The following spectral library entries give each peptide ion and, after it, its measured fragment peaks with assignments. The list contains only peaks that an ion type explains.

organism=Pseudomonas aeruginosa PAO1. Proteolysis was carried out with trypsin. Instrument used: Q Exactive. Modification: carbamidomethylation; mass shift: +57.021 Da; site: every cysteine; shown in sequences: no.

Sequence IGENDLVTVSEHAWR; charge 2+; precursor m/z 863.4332
175.119 64 y1+
185.165 12 int. LV-CO
213.160 17 int. LV
529.227 12 b5+
785.366 44 y6+
884.433 13 y7+
985.482 100 y8+
1084.558 66 y9+
1197.645 12 y10+
1312.679 14 y11+
Match probability: 99%

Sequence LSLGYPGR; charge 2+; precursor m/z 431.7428
70.066 12 P immonium
86.097 100 L/I immonium
136.076 7 Y immonium
173.128 19 a2+
175.119 7 y1+
201.123 18 b2+
312.165 8 y3-NH3+
329.191 14 y3+
549.276 28 y5+
662.360 11 y6+
749.402 10 y7+
Match probability: 98%